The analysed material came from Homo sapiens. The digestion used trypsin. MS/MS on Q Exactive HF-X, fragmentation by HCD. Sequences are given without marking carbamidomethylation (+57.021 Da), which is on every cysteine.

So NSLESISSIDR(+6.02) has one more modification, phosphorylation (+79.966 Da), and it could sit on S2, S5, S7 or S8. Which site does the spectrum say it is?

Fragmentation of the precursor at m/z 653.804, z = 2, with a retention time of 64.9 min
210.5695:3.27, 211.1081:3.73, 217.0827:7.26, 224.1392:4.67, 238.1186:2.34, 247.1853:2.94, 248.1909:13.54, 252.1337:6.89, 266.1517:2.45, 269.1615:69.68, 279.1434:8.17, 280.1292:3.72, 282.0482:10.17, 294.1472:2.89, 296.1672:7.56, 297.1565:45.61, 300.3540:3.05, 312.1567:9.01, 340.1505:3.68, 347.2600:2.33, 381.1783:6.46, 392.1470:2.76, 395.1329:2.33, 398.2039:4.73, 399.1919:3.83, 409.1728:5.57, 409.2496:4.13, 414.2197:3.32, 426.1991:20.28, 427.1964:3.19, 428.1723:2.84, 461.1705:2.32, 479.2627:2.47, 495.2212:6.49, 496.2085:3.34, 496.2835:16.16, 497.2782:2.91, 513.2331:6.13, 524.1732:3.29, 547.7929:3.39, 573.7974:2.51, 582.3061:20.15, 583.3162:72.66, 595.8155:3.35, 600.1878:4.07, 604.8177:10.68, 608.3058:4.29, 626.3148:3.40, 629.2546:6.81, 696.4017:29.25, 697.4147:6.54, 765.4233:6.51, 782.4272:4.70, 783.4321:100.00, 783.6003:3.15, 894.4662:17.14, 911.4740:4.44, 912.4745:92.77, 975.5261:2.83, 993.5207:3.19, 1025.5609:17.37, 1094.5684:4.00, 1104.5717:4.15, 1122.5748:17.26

Fits S2, not S5: y7 at 783.4321, y8 at 912.4745 and y9 at 1025.5609. The ion evidence from y5 at 583.3162, y7 at 783.4321 and y8 at 912.4745 matches a modified S2 and not a modification on S7. y5 at 583.3162, y7 at 783.4321 and y8 at 912.4745: consistent with S2, not with S8. The peptide is NS(+79.97)LESISSIDR(+6.02); the site is S2.

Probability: 0.99
Fragment ions: 217.0827 internal-ES | 279.1434 y2-NH3 | 282.0482 b2 | 296.1672 y2 | 297.1565 b3-H3PO4 | 395.1329 b3 | 409.2496 y3 | 426.1991 b4-H3PO4 | 479.2627 y4-NH3 | 496.2835 y4 | 513.2331 b5-H3PO4 | 524.1732 b4 | 547.7929 y10-H3PO4²⁺ | 583.3162 y5 | 604.8177 precursor-H3PO4²⁺ | 626.3148 b6-H3PO4 | 696.4017 y6 | 765.4233 y7-H2O | 783.4321 y7 | 894.4662 y8-H2O | 912.4745 y8 | 1025.5609 y9